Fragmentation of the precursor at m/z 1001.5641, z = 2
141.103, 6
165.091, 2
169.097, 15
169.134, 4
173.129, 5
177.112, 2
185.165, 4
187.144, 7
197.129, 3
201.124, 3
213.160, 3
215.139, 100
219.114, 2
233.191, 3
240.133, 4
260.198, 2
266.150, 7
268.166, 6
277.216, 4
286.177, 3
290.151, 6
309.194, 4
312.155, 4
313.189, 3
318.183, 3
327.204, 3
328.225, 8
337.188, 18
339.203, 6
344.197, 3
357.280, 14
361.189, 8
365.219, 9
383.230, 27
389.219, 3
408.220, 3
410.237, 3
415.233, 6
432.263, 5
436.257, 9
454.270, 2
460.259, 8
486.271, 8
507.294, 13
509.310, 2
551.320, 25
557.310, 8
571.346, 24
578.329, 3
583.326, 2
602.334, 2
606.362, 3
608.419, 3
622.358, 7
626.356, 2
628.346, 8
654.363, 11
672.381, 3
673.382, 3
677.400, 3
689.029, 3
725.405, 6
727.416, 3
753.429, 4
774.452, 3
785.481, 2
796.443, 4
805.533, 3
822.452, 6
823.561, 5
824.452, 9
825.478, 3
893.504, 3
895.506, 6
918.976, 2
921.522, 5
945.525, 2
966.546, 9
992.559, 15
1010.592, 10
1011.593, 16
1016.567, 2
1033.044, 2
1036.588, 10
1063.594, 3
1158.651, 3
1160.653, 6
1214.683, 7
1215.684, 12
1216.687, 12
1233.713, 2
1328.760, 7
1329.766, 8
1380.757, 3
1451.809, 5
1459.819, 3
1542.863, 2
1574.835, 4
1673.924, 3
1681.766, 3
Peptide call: VAFAAPAPVAAPLGFAPAPAPV
Reliability: 99%
Close rivals: none
Modifications: none; Formula: C98H148N22O23; Theoretical neutral mass: 2001.1088 Da; Explained intensity: 60%; Bond coverage: 16 of 21; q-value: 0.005; From protein: RE26528p (BcDNA:RE26528, Q8SWS3); Position in protein: 122-143; Protein's organism: Drosophila melanogaster; Specificity: one end was not made by the enzyme; Residues the ladder does not order: V1-F3, V9-A10, L13-G14, P21-V22
Ions assigned:
| m/z | ion |
|---|---|
| 215.139 | y2 +PV |
| 286.177 | y3 +A |
| 383.230 | y4 +P |
| 454.270 | y5 +A |
| 551.320 | y6 +P |
| 622.358 | y7 +A |
| 1036.588 | y11 |
| 1542.863 | y17 |
| 318.183 | b3 +VAF |
| 389.219 | b4 +A |
| 460.259 | b5 +A |
| 557.310 | b6 +P |
| 628.346 | b7 +A |
| 725.405 | b8 +P |
| 895.506 | b10 +VA |
| 966.546 | b11 +A |
| 1063.594 | b12 +P |
| 1233.713 | b14 +LG |
| 1380.757 | b15 +F |
| 1451.809 | b16 +A |
| 197.129 | y2-18 |
| 268.166 | y3-18 |
| 365.219 | y4-18 |
| 1215.684 | b14-18 |
| 432.263 | a5 |
| 992.559 | p-18^2 |
| 141.103 | int(AP-28) |
| 169.097 | int(AP) |
| 219.114 | int(AF) |
| 240.133 | int(AAP) |
| 266.150 | int(PAP) |
| 290.151 | int(AFA) |
| 337.188 | int(APAP) |
| 339.203 | int(APVA) |
| 361.189 | int(AFAA) |
| 415.233 | int(PLGF) |
| 436.257 | int(PAPVA) |
| 486.271 | int(PLGFA) |
| 507.294 | int(PAPVAA) |
| 583.326 | int(PLGFAP) |
| 1216.687 | b14-18 13C |

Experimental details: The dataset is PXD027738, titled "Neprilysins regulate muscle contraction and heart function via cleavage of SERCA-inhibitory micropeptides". Sample from Drosophila melanogaster. Sample details: material: third instar larvae; genotype: mef2-Gal4 > UAS-Nep4A::roGFP (muscle overexpression of GFP-tagged Nep4); treatment: bait: Nep4A::roGFP; extract: anti-GFP pull-down, on-bead tryptic digest. Enzymatic digestion was performed using trypsin. Instrument: Q Exactive.